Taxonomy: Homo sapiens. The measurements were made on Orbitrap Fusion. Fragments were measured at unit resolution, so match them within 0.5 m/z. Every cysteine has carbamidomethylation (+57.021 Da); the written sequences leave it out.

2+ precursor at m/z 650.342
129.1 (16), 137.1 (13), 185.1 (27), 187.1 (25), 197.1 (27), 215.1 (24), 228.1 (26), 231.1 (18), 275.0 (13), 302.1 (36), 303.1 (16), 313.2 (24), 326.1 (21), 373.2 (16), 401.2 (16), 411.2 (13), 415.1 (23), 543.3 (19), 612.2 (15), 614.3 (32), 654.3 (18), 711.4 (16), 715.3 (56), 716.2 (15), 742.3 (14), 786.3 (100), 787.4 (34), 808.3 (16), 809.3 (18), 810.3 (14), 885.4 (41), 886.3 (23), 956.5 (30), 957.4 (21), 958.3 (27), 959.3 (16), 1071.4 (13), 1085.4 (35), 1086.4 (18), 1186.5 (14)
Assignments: y1+ (185.1); y2+ (313.2); y4+ (543.3); y5+ (614.3); y6+ (715.3); y7+ (786.3); y8+ (885.4); y9+ (956.5); y10+ (1085.4); y11+ (1186.5); b2+ (215.1); b4+ (415.1); b2-H2O+ (197.1); b3-H2O+ (326.1); a2+ (187.1); y6+ isotope (716.2); y7+ isotope (787.4); y8+ isotope (886.3); y9+ isotope (957.4); y10+ isotope (1086.4)
Call: ITEAVATATEQR[+10.0083]
Estimated probability: 99%
Elemental formula: C47[13C]6H92N12[15N]4O21
Calculated mass: 1298.6706 Da
Bonds covered: 10 of 11
Organism: Homo sapiens